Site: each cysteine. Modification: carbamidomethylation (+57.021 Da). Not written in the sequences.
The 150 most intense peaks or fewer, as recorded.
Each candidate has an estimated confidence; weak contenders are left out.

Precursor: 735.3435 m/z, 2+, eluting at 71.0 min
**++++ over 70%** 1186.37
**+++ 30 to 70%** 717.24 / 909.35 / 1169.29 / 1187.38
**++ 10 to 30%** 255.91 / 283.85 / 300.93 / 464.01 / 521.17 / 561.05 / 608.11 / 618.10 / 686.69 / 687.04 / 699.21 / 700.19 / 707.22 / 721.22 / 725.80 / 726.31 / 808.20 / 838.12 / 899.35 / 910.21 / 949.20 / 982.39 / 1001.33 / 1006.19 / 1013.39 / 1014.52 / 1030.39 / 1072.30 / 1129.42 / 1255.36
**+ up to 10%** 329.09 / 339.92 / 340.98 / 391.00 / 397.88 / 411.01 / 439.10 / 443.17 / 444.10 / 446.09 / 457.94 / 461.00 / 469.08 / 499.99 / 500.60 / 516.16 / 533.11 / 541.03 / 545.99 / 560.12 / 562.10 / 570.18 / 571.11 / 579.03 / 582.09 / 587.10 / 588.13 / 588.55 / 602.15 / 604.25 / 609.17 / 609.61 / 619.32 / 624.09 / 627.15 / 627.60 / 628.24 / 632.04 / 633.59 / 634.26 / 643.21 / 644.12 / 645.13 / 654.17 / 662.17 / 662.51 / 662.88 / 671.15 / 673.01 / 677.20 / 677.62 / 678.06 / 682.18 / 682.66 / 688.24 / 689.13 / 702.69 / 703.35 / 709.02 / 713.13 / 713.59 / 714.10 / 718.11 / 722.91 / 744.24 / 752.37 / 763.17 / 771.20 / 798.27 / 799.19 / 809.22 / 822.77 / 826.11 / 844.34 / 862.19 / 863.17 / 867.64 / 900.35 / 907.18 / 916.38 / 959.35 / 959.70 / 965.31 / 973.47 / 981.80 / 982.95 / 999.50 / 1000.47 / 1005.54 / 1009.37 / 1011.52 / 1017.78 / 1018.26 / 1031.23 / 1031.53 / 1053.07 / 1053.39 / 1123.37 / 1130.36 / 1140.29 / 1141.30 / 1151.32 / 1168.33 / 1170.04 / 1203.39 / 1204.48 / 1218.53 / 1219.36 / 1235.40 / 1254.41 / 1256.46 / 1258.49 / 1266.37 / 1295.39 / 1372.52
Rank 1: PWGGYTSIFNGDR - confident
Formula: C67H92N18O20
Error: -0.7 ppm
Cleavages seen: 11 of 12
Order taken from the database: G11-D12
Fragment ions:
- 255.91: a2
- 283.85: b2
- 340.98: b3
- 397.88: b4
- 461.00: y4
- 533.11: a5
- 561.05: b5
- 562.10: b5 isotope
- 608.11: y5
- 609.17: y5 isotope
- 644.12: b6-H2O
- 645.13: b6-H2O isotope
- 662.17: b6
- 686.69: y12 2+
- 721.22: y6
- 726.31: precursor-H2O 2+
- 808.20: y7
- 809.22: y7 isotope
- 862.19: b8
- 909.35: y8
- 910.21: y8 isotope
- 1009.37: b9
- 1072.30: y9
- 1123.37: b10
- 1129.42: y10
- 1130.36: y10 isotope
- 1168.33: y11-H2O
- 1169.29: y11-NH3
- 1186.37: y11
- 1187.38: y11 isotope
- 1295.39: b12
- 1372.52: y12

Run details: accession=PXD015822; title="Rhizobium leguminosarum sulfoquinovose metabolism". The sample comes from Rhizobium cf. leguminosarum. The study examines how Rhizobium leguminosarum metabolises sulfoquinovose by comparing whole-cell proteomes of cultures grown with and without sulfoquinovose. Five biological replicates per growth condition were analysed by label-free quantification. Sample details: material: whole cell lysate; treatment: sulfoquinovose. Digestion: trypsin. Mass spectrometer: LTQ Orbitrap Elite. Fragmentation method: CID. Fragment tolerance: 0.5 m/z.